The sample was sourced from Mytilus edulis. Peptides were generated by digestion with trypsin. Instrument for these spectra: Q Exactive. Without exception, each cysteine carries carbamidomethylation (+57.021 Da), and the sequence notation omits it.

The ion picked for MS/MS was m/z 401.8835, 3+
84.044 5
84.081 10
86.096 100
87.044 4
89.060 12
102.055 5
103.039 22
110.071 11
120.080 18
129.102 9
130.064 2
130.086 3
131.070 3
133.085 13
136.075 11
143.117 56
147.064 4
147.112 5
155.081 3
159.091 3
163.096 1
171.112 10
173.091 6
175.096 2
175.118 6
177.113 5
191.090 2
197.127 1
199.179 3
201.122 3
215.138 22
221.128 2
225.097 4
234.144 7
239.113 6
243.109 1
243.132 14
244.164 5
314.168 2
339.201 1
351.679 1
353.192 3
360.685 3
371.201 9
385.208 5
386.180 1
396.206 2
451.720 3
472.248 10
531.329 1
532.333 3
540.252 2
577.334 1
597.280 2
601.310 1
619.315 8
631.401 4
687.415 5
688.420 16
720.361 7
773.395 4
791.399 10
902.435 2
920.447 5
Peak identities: 147.112 y1 | 234.144 y2 | 371.201 y3 | 472.248 y4 | 619.315 y5 | 720.361 y6 | 360.685 y6^2+ | 791.399 y7 | 396.206 y7^2+ | 920.447 y8 | 171.112 b2 | 129.102 y1-18 | 130.086 y1-17 | 353.192 y3-18 | 601.310 y5-18 | 351.679 y6-18^2+ | 773.395 y7-18 | 902.435 y8-18 | 451.720 y8-18^2+ | 143.117 a2 | 155.081 int(AT-18) | 173.091 int(AT) | 215.138 int(LE-28) | 225.097 int(HS) | 239.113 int(TH) | 243.132 int(LE) | 314.168 int(LEA) | 386.180 int(FTH) | 84.044 immonium E-18 | 84.081 immonium K-17 | 86.096 immonium L/I | 102.055 immonium E | 110.071 immonium H | 120.080 immonium F
What it could be:
1. GILEATFTHSK (99%)
Mods: none
Calculated mass: 1202.6295 Da
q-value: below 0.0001
Protein: PXMP4 (MEDL_52754, A0A8S3UGY7)
Position in protein: 58-68
Measured neutral mass: 1202.629 Da